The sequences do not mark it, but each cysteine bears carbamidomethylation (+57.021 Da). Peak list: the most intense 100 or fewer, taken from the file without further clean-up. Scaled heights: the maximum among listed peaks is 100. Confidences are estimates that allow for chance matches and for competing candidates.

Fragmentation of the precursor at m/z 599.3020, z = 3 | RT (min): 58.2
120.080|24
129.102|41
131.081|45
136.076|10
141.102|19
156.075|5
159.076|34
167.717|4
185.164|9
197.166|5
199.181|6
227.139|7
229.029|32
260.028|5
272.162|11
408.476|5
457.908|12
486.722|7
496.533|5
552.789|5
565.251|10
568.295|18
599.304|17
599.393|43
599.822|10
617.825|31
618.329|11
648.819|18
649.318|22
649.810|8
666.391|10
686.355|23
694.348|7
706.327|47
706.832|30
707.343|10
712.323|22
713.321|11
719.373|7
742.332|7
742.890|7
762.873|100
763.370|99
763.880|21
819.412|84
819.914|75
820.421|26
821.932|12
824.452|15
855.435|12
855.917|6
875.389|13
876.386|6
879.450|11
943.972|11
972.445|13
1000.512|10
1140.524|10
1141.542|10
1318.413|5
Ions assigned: 565.25 [y5], 712.32 [y6 +F], 875.39 [y7 +Y], 972.45 [y8 +P], 486.72 [y8^2], 1140.52 [y10 +PA], 648.82 [y11^2 +R], 706.33 [y12^2 +D], 762.87 [y13^2 +I], 819.41 [y14^2 +L], 159.08 [b2 +SA], 272.16 [b3 +L], 824.45 [b8], 131.08 [a2], 599.30 [precursor^3], 120.08 [immonium F], 136.08 [immonium Y], 649.32 [y11^2 M+1], 706.83 [y12^2 M+1], 713.32 [y6 M+1], 763.37 [y13^2 M+1], 819.91 [y14^2 M+1], 820.42 [y14^2 M+2], 876.39 [y7 M+1]
Peptide call: SALIDRPAPYFERSSS, probability 99%
Mods: none
Formula: C79H122N22O26
Share of listed intensity explained: 62%
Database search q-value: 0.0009
From protein: Band 4.1-like protein 3 (EPB41L3, Q9Y2J2)
Position in protein: 420-435
Taxon: Homo sapiens
Measured neutral mass: 1794.884 Da

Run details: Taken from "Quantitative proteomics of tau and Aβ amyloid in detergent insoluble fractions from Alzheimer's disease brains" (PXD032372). The sample comes from Homo sapiens. Experimental condition: material: frontal cortex; clinical group: Alzheimer's disease. Cleavage enzyme: Lys-N. Recorded with HCD fragmentation (instrument: Orbitrap Eclipse).